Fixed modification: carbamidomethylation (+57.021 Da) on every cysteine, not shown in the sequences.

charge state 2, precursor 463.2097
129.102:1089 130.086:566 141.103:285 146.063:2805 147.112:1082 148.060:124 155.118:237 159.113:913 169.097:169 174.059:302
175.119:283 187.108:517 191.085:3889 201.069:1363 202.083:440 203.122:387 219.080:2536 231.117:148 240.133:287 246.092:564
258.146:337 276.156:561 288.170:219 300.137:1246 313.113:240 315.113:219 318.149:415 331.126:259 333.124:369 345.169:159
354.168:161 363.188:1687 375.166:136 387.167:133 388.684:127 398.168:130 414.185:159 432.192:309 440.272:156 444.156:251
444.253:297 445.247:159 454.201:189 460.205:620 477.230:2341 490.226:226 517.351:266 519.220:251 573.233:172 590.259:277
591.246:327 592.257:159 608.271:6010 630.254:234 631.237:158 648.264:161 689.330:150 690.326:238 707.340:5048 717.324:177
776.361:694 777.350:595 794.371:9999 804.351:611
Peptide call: MSVMNSEK (0.99)
Mass error: +0.4 ppm; Source protein: Vitellogenin domain-containing protein (pum2, A0A8C4GTF6); Residues: 2910-2917; Organism: Dicentrarchus labrax; Neutral mass: 924.405 Da; Order taken from the database: none
Annotated peaks:
129.102:1089 [y1-H2O+] 130.086:566 [y1-NH3+] 141.103:285 [?] 146.063:2805 [?] 147.112:1082 [y1+] 148.060:124 [?] 155.118:237 [?] 159.113:913 [internal-SV-CO] 169.097:169 [internal-SV-H2O] 174.059:302 [?]
175.119:283 [?] 187.108:517 [internal-SV] 191.085:3889 [a2+] 201.069:1363 [b2-H2O+] 202.083:440 [internal-NS] 203.122:387 [internal-VM-CO] 219.080:2536 [b2+] 231.117:148 [internal-VM] 240.133:287 [?] 246.092:564 [internal-MN]
258.146:337 [y2-H2O+] 276.156:561 [y2+] 288.170:219 [?] 300.137:1246 [b3-H2O+] 313.113:240 [internal-NSE-H2O] 315.113:219 [internal-MNS-H2O] 318.149:415 [b3+] 331.126:259 [internal-NSE] 333.124:369 [internal-MNS] 345.169:159 [y6-H2O++]
354.168:161 [?] 363.188:1687 [y3+] 375.166:136 [?] 387.167:133 [?] 388.684:127 [y7-H2O++] 398.168:130 [?] 414.185:159 [?] 432.192:309 [internal-SVMN] 440.272:156 [?] 444.156:251 [?]
444.253:297 [?] 445.247:159 [?] 454.201:189 [precursor-H2O++] 460.205:620 [y4-NH3+] 477.230:2341 [y4+] 490.226:226 [?] 517.351:266 [?] 519.220:251 [?] 573.233:172 [?] 590.259:277 [y5-H2O+]
591.246:327 [y5-NH3+] 592.257:159 [?] 608.271:6010 [y5+] 630.254:234 [?] 631.237:158 [?] 648.264:161 [?] 689.330:150 [y6-H2O+] 690.326:238 [?] 707.340:5048 [y6+] 717.324:177 [?]
776.361:694 [y7-H2O+] 777.350:595 [y7-NH3+] 794.371:9999 [y7+] 804.351:611 [?]

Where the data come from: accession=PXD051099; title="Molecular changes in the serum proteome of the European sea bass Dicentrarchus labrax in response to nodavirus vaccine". The specimen is from Dicentrarchus labrax. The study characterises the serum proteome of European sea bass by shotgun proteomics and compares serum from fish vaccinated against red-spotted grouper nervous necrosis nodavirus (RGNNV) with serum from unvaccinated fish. Recorded for this sample: material: blood serum. Digestion: trypsin. Measured on Orbitrap Exploris 480.